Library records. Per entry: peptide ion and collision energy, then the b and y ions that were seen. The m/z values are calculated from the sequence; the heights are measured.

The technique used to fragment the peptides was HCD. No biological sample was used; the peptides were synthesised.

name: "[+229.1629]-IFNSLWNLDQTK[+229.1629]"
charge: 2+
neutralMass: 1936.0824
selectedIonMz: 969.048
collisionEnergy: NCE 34
mz: [1594.843,1447.774,1333.731,1332.715,1246.699,1217.688,1133.615,1104.604,990.561,947.536,833.493,804.482,720.409,691.398,605.382,604.366,490.323,477.323,376.276,343.254]
int: [10,5,29,19,10,10,24,14,19,29,14,38,29,38,100,33,38,33,62,95]
annotation: ["y11","y10","y9","b9","y8","b8","y7","b7","b6","y6","y5","b5","y4","b4","y3","b3","b2","y2","y1","b1"]

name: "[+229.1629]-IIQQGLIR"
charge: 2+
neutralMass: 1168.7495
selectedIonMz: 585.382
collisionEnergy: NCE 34
mz: [995.645,882.561,827.510,769.477,714.426,712.456,586.367,584.397,458.309,456.338,401.287,343.254,288.203,175.119]
int: [32,66,83,59,26,18,24,31,10,32,3,74,7,100]
annotation: ["b7","b6","y7","b5","y6","b4","y5","b3","y4","b2","y3","b1","y2","y1"]

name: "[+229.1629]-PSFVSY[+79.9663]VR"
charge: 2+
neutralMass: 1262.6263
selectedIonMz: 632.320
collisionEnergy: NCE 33
mz: [1089.522,990.453,937.418,850.386,747.424,703.317,660.392,604.249,561.323,517.217,414.255,274.187,175.119]
int: [49,24,15,15,22,21,54,20,31,6,23,7,100]
annotation: ["b7","b6","y7","y6","b5","y5","b4","y4","b3","y3","b2","y2","y1"]

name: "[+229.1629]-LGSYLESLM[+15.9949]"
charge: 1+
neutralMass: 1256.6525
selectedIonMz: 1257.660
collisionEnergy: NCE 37
mz: [1092.614,979.530,892.498,763.455,650.371,487.308,400.276,343.254,279.137,166.053]
int: [8,50,88,68,100,74,25,32,2,6]
annotation: ["b8","b7","b6","b5","b4","b3","b2","b1","y2","y1"]

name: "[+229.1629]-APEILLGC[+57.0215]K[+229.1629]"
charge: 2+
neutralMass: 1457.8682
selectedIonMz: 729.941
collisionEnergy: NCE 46
mz: [1158.675,1061.623,932.580,923.576,866.555,819.496,753.471,706.412,640.387,593.328,536.306,527.303,398.260,376.276,301.207]
int: [3,1,3,1,2,12,15,26,38,48,18,92,10,35,100]
annotation: ["y8","y7","y6","b7","b6","y5","b5","y4","b4","y3","y2","b3","b2","y1","b1"]

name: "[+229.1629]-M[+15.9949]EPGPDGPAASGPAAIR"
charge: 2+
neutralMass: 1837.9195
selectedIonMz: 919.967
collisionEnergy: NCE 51
mz: [1333.686,1236.633,1179.612,1082.559,967.532,929.424,910.510,872.402,813.458,742.421,671.383,660.322,584.352,527.330,506.248,430.277,377.206,359.240,288.203,175.119]
int: [2,1,1,2,53,7,8,2,6,10,14,6,25,17,9,3,14,12,11,100]
annotation: ["y15","y14","y13","y12","y11","b7","y10","b6","y9","y8","y7","b4","y6","y5","b2","y4","b1","y3","y2","y1"]

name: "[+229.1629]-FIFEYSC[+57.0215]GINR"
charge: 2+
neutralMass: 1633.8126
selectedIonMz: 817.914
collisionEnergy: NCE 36
mz: [1460.708,1346.665,1258.589,1233.581,1176.560,1145.504,1016.529,998.436,929.497,869.393,766.434,706.330,637.391,619.298,490.323,459.267,435.200,377.239,289.162,175.119]
int: [20,10,54,27,5,60,17,27,27,46,62,15,26,7,51,15,4,100,6,48]
annotation: ["b10","b9","y10","b8","b7","y9","b6","y8","b5","y7","b4","y6","b3","y5","b2","y4","y7++","b1","y2","y1"]

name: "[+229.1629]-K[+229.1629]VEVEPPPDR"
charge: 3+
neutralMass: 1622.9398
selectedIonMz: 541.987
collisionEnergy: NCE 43
mz: [1043.650,1037.526,938.458,914.608,815.539,809.415,725.421,710.347,686.497,587.428,581.304,570.855,522.329,484.251,457.807,408.273,387.199,343.752,294.218,291.156,290.146,242.629,175.119]
int: [3,3,3,2,6,3,3,2,2,5,66,19,76,15,34,93,10,11,19,5,3,5,100]
annotation: ["b5","y9","y8","b4","b3","y7","b9++","y6","b2","b1","y5","b6++","b5++","y4","b4++","b3++","y3","b2++","b1++","y5++","y2","y4++","y1"]